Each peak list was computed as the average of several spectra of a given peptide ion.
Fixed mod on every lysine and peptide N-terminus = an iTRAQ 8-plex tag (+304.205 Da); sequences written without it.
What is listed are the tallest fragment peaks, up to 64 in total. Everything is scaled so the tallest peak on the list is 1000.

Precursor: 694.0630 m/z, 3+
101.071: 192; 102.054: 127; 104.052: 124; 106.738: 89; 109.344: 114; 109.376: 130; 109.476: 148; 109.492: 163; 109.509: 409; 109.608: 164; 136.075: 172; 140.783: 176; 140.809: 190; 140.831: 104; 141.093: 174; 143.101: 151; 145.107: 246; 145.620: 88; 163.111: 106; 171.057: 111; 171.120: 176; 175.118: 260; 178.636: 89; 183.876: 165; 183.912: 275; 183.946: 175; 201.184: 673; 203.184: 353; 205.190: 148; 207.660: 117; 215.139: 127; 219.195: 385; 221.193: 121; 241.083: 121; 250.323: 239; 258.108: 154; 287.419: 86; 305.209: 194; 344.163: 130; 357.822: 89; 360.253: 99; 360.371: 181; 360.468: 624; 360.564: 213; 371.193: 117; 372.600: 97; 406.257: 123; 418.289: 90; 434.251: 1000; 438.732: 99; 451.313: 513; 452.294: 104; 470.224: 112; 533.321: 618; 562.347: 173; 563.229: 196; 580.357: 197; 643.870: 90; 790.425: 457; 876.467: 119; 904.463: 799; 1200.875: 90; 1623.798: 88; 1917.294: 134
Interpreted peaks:
imm Q 101.07
imm E 102.05
cleaved tag 305.21
LQE internal 371.19
a1 406.26
b1 434.25
y1 451.31
b2 533.32
y2-H2O 562.35
y2 580.36
b4 790.43
a5 876.47
b5 904.46
Candidate peptides:
1) EVQENILQEIEK (99%)
Modified residues: only the fixed ones; Chemical formula: C77[13C]14H154N22[15N]2O30; Calculated monoisotopic mass: 2079.1673 Da; Species: Arabidopsis thaliana; Order not shown by the fragments: Q3-E4, I6-I10

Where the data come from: The sample was sourced from Arabidopsis thaliana. Fragmented using HCD.